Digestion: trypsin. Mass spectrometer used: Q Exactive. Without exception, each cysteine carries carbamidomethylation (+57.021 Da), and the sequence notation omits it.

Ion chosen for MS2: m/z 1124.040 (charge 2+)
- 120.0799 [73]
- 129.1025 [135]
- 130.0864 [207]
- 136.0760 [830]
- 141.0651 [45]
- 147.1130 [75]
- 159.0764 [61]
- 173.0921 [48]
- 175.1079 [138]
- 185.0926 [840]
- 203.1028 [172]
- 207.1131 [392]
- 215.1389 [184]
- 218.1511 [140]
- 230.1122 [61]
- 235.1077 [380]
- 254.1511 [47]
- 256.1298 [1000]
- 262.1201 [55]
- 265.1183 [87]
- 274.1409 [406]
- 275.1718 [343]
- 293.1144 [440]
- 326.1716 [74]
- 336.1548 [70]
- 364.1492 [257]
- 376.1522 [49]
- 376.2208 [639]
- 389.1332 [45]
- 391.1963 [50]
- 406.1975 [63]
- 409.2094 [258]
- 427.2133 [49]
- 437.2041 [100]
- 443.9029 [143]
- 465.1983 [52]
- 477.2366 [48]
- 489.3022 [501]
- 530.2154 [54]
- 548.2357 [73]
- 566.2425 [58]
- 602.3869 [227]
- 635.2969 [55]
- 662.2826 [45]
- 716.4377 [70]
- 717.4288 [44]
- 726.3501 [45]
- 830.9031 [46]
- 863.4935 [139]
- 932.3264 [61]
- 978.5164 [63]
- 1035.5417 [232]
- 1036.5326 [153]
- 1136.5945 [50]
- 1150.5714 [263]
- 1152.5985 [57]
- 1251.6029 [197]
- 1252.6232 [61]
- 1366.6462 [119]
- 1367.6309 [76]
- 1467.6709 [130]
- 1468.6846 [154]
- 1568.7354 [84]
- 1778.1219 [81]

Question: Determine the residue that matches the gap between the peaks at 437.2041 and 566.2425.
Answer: gap=129.0384; residue=glutamate (E); residue mass=129.0426

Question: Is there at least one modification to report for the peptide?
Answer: Yes. Modification list: deamidation on N11.

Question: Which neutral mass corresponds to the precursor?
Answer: Using (m/z − 1.00728) × 2, the mass is 2246.065 Da.

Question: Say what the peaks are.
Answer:
imm F 120.0799
y1-H2O 129.1025
y1-NH3 130.0864
imm Y 136.0760
int TG-H2O 141.0651
y1 147.1130
int TG 159.0764
int TA 173.0921
a2 175.1079
b2-H2O 185.0926
b2 203.1028
int AY-CO 207.1131
int LT 215.1389
y2 218.1511
int TGA 230.1122
int AY 235.1077
b3-H2O 256.1298
int FN 262.1201
int YE-CO 265.1183
b3 274.1409
y3 275.1718
int YE 293.1144
int TAY 336.1548
int AYE 364.1492
y4 376.2208
int YEL 406.1975
a4 409.2094
b4 437.2041
int TAYE 465.1983
int AYEL 477.2366
y5 489.3022
b5-H2O 548.2357
b5 566.2425
y6 602.3869
y7 716.4377
y8 863.4935
y9 978.5164
y10 1035.5417
y11 1150.5714
y12 1251.6029
y13 1366.6462
y14 1467.6709
y14 13C 1468.6846
y15 1568.7354

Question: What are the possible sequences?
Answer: TTAYELTTDTN(deam)GDFNILTGAK - 0.95

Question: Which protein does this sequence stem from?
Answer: Uncharacterized protein (HMPREF9195_00473, A0AA87TFP1, Treponema medium), residues 138 to 158.

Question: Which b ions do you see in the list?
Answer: b2, b3, b4 and b5.